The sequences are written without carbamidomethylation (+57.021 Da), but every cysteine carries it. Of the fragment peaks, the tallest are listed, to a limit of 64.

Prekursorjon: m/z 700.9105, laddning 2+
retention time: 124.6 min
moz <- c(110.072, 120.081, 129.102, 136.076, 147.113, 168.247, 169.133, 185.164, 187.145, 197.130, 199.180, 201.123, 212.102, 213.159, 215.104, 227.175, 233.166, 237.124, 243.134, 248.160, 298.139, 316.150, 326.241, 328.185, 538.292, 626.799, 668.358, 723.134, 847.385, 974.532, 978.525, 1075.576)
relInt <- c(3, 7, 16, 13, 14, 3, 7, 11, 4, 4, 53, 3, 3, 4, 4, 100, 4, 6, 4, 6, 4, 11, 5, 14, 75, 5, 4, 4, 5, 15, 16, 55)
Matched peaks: 129.102 [y1-H2O], 136.076 [imm(Y)], 147.113 [y1], 169.133 [int(VP-CO)], 185.164 [int(LV-CO)], 197.130 [int(VP)], 199.180 [a2], 201.123 [int(TV)], 212.102 [int(PN)], 213.159 [int(LV)], 227.175 [b2], 248.160 [y2], 326.241 [b3], 538.292 [y10++], 668.358 [y6], 978.525 [y9], 1075.576 [y10]
Possible identities:
  ILVPPNVYGTVTK (prob. 99%)
Modified residues: none; Elemental formula: C66H109N15O18; Calculated mass: 1399.8075 Da; Precursor mass error: -0.8 ppm; Measured neutral mass: 1399.806 Da; Order not shown by the fragments: P5-V7, Y8-V11

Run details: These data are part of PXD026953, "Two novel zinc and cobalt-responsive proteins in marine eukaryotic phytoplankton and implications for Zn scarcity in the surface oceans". Sample conditions: organism: Thalassiosira pseudonana; strain: CCMP1335; material: whole cells; treatment: zinc added (no cobalt); time: log phase; medium: EDTA-buffered trace metal seawater medium. Cleavage enzyme: trypsin. The instrument was Q Exactive.